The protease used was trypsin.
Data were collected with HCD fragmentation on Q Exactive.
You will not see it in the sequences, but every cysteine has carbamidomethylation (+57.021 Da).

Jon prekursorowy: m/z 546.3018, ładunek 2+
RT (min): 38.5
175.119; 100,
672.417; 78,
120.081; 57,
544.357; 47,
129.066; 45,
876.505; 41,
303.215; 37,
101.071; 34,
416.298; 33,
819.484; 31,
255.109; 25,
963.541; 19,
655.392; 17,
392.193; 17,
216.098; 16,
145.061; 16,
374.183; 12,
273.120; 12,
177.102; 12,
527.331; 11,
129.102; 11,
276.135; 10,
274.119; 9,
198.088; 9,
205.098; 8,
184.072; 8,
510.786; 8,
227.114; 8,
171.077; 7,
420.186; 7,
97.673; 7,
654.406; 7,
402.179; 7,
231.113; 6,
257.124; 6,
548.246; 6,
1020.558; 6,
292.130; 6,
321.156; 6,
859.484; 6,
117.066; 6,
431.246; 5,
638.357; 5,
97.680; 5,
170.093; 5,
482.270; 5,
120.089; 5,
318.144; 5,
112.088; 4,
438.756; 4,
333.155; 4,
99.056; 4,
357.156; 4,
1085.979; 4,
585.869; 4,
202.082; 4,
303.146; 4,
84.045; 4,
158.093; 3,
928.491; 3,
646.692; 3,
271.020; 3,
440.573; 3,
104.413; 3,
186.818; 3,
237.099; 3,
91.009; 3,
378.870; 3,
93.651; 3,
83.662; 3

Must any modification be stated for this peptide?
No, nothing to report.

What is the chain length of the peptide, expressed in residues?
Its length is 10 residues.

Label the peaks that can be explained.
y1 175.119, y2 303.215, y3 416.298, y4 544.357, y5 672.417, y6 819.484, y7 876.505, y7 2+ 438.756, y8 963.541, y8 2+ 482.270, y9 1020.558, y9 2+ 510.786, b2 129.066, b3 216.098, b4 273.120, b5 420.186, b6 548.246, y1-NH3 158.093, y4-NH3 527.331, y5-NH3 655.392, y7-NH3 859.484, b3-H2O 198.088, b4-H2O 255.109, b5-H2O 402.179, a2 101.071, a5 392.193, GS-CO internal 117.066, GS internal 145.061, GF-CO internal 177.102, GSG-H2O internal 184.072, GSG internal 202.082, GF internal 205.098, QQ internal 257.124, SGF-H2O internal 274.119, FQ internal 276.135, SGF internal 292.130, GFQ internal 333.155, imm(Q-NH3) 84.045, imm(R-NH3) 112.088, imm(F) 120.081

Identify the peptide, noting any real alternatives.
AGSGFQQLKR
Confidence in the match: firm, 99%

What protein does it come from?
Uncharacterized protein (LtaPh_2409100, A0A640KI98, Leishmania tarentolae), residues 30 to 39.

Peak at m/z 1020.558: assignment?
m/z 1020.558: y9, the last 9 residues (GSGFQQLKR), charge 1+.